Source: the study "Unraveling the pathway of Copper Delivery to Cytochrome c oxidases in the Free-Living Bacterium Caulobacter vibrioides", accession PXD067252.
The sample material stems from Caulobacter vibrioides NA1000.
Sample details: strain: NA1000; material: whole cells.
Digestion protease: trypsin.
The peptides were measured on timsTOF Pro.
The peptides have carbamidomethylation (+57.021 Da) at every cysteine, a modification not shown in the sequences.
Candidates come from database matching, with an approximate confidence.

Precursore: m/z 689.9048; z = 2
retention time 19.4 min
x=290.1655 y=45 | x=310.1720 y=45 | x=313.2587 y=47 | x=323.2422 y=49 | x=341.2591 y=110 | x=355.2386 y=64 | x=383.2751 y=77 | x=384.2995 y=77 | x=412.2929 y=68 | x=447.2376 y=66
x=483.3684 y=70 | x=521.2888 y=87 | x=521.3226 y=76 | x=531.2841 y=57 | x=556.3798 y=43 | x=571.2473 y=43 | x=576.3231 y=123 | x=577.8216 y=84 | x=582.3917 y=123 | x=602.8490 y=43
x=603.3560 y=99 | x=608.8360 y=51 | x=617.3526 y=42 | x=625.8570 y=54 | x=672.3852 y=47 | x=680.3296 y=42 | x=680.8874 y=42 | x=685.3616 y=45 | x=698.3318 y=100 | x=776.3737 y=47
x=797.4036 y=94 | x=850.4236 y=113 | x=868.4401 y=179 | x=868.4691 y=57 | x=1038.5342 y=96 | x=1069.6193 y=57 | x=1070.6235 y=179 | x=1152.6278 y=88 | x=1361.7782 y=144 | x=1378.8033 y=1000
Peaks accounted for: 868.4401: y7, 576.3231: y10^2+, 582.3917: b6, 341.2591: b3, 698.3318: y5, 1038.5342: y9, 797.4036: y6, 412.2929: b4, 447.2376: y3, 1069.6193: b10, 625.8570: y11^2+, 323.2422: b3-H2O, 313.2587: a3, 310.1720: y2, 617.3526: y11-NH3^2+, 680.8874: prec-H2O^2+
Interpretation: KVLAVAVHNHYK (99%)
PTMs: none
Chemical formula: C64H103N19O15
Calculated monoisotopic mass: 1377.7881 Da
Share of listed intensity explained: 33%
Backbone bonds with an ion: 9 of 11
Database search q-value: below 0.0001
Protein match: ATP-dependent Clp protease ATP-binding subunit ClpX (clpX, B8GX14)
Protein positions: 85-96
Protein's organism: Caulobacter vibrioides
Neutral mass: 1377.795 Da